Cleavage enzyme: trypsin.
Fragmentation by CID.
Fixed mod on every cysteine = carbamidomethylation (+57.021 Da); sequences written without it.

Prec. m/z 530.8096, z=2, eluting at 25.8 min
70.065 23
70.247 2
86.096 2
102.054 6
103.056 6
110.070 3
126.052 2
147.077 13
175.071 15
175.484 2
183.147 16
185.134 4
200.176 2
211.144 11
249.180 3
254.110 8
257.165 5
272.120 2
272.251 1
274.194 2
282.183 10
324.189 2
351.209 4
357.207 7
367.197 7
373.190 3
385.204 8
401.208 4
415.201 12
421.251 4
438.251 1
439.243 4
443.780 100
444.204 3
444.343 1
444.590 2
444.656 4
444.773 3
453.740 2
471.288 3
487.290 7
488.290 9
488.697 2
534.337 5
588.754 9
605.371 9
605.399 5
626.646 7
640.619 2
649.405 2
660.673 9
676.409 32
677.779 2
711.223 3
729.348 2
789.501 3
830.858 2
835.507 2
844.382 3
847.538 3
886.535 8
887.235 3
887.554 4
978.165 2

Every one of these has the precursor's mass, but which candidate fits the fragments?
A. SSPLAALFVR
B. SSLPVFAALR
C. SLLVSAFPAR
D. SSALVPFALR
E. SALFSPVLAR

The answer is SSPLAALFVR, option A. Matched b and y ions by option: 11 for A, 6 for B, 1 for C, 4 for D and 1 for E.

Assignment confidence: 0.99
Fragment assignments: 70.065: imm P; 86.096: imm L/I; 147.077: a(2); 175.071: b(2); 183.147: internal-PL-CO; 211.144: internal-PL; 254.110: b(3)-H2O; 257.165: y(2)-NH3; 272.120: b(3); 357.207: a(4); 367.197: b(4)-H2O; 385.204: b(4); 421.251: y(3); 443.780: y(8)^2; 487.290: y(9)^2; 534.337: y(4); 605.371: y(5); 676.409: y(6); 789.501: y(7); 886.535: y(8)